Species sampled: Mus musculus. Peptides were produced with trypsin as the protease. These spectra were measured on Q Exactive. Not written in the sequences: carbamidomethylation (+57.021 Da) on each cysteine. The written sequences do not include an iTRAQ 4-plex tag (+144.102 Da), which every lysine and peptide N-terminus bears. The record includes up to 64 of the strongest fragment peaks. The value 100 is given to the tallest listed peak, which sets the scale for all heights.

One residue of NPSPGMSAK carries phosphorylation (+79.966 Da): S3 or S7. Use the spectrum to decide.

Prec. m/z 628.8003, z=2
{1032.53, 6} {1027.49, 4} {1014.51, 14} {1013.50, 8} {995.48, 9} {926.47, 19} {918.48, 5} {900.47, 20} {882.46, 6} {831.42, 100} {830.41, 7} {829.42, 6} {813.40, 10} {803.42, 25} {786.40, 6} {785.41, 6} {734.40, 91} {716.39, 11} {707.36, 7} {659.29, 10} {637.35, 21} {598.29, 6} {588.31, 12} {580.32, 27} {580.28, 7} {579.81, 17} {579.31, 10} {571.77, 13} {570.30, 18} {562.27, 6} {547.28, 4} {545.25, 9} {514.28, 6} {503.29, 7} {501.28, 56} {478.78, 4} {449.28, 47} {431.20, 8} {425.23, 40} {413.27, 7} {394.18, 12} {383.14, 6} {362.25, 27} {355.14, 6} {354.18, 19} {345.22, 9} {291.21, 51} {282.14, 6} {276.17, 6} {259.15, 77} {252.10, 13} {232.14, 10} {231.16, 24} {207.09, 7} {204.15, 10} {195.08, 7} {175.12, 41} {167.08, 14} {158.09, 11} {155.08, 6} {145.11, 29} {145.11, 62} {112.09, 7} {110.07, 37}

Ion(s) y3 at 449.28, y4 at 580.32 and y6 at 734.40: match for S3, no match for S7. The modification resides on S3; written in full, NPS(ph)PGMSAK.

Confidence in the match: almost certain
Peaks accounted for: tag ion 145.11, internal-PG 155.08, a1 231.16, b1 259.15, y1 291.21, y2-NH3 345.22, y2 362.25, b3-H3PO4 425.23, y3 449.28, b5-H3PO4 579.31, precursor-H3PO4++ 579.81, y4 580.32, y5 637.35, y6-H2O 716.39, y6 734.40, y7-H3PO4 803.42, y8-H3PO4 900.47